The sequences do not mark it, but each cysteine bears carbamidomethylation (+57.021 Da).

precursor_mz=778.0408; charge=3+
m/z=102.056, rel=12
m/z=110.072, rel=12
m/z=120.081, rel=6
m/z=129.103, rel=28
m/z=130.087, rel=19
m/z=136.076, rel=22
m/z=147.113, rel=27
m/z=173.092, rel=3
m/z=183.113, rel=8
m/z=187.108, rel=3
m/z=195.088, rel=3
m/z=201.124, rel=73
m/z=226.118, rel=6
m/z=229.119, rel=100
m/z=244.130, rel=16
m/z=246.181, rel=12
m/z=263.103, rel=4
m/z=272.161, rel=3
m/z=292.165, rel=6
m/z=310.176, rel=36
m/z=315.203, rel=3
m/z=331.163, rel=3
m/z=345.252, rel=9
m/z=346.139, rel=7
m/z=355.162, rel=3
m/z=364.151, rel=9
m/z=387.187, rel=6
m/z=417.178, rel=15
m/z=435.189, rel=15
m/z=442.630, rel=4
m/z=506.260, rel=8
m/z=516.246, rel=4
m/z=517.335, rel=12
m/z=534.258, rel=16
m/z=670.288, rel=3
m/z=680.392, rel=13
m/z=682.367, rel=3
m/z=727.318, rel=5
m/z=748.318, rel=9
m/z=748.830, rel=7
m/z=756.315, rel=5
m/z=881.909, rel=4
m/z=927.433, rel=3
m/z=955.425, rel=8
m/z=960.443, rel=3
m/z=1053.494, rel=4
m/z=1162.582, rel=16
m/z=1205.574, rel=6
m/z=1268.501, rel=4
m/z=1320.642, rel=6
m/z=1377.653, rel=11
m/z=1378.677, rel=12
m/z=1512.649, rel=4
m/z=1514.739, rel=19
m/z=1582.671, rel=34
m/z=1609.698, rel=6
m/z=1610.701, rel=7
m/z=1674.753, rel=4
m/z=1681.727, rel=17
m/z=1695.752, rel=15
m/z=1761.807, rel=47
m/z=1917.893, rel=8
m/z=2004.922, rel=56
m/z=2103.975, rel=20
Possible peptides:
1. VEVSGVSCHGSAPERGDNAIYK - very strong
Modified residues: only the fixed ones
Chemical formula: C97H154N30O35S
Monoisotopic mass: 2331.0914 Da
Explained intensity: 65%
Protein match: Putative peptidase (ygeY, A0A0B7GUD4)
Protein positions: 192-213
Ion assignments:
m/z=102.056, rel=12, assignment=imm. E
m/z=110.072, rel=12, assignment=imm. H
m/z=120.081, rel=6, assignment=unassigned
m/z=129.103, rel=28, assignment=y1-H2O
m/z=130.087, rel=19, assignment=y1-NH3
m/z=136.076, rel=22, assignment=imm. Y
m/z=147.113, rel=27, assignment=y1
m/z=173.092, rel=3, assignment=unassigned
m/z=183.113, rel=8, assignment=unassigned
m/z=187.108, rel=3, assignment=internal VS
m/z=195.088, rel=3, assignment=internal HG
m/z=201.124, rel=73, assignment=a2
m/z=226.118, rel=6, assignment=internal VSG-H2O
m/z=229.119, rel=100, assignment=b2
m/z=244.130, rel=16, assignment=internal VSG
m/z=246.181, rel=12, assignment=unassigned
m/z=263.103, rel=4, assignment=unassigned
m/z=272.161, rel=3, assignment=unassigned
m/z=292.165, rel=6, assignment=y2-H2O
m/z=310.176, rel=36, assignment=y2
m/z=315.203, rel=3, assignment=unassigned
m/z=331.163, rel=3, assignment=internal SGVS
m/z=345.252, rel=9, assignment=unassigned
m/z=346.139, rel=7, assignment=unassigned
m/z=355.162, rel=3, assignment=unassigned
m/z=364.151, rel=9, assignment=unassigned
m/z=387.187, rel=6, assignment=unassigned
m/z=417.178, rel=15, assignment=unassigned
m/z=435.189, rel=15, assignment=unassigned
m/z=442.630, rel=4, assignment=unassigned
m/z=506.260, rel=8, assignment=unassigned
m/z=516.246, rel=4, assignment=unassigned
m/z=517.335, rel=12, assignment=unassigned
m/z=534.258, rel=16, assignment=unassigned
m/z=670.288, rel=3, assignment=unassigned
m/z=680.392, rel=13, assignment=unassigned
m/z=682.367, rel=3, assignment=unassigned
m/z=727.318, rel=5, assignment=unassigned
m/z=748.318, rel=9, assignment=unassigned
m/z=748.830, rel=7, assignment=unassigned
m/z=756.315, rel=5, assignment=unassigned
m/z=881.909, rel=4, assignment=unassigned
m/z=927.433, rel=3, assignment=a9
m/z=955.425, rel=8, assignment=b9
m/z=960.443, rel=3, assignment=unassigned
m/z=1053.494, rel=4, assignment=unassigned
m/z=1162.582, rel=16, assignment=y10
m/z=1205.574, rel=6, assignment=unassigned
m/z=1268.501, rel=4, assignment=unassigned
m/z=1320.642, rel=6, assignment=y12
m/z=1377.653, rel=11, assignment=y13
m/z=1378.677, rel=12, assignment=unassigned
m/z=1512.649, rel=4, assignment=unassigned
m/z=1514.739, rel=19, assignment=y14
m/z=1582.671, rel=34, assignment=unassigned
m/z=1609.698, rel=6, assignment=unassigned
m/z=1610.701, rel=7, assignment=unassigned
m/z=1674.753, rel=4, assignment=y15
m/z=1681.727, rel=17, assignment=unassigned
m/z=1695.752, rel=15, assignment=unassigned
m/z=1761.807, rel=47, assignment=y16
m/z=1917.893, rel=8, assignment=y18
m/z=2004.922, rel=56, assignment=y19
m/z=2103.975, rel=20, assignment=y20

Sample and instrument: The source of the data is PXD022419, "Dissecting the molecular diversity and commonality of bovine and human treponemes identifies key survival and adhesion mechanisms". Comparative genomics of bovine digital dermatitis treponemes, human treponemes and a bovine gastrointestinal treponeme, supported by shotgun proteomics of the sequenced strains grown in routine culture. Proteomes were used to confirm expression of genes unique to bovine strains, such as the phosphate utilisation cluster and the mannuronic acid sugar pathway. Sample conditions: material: cell pellet. The peptides come from proteins digested with trypsin. The instrument was Q Exactive.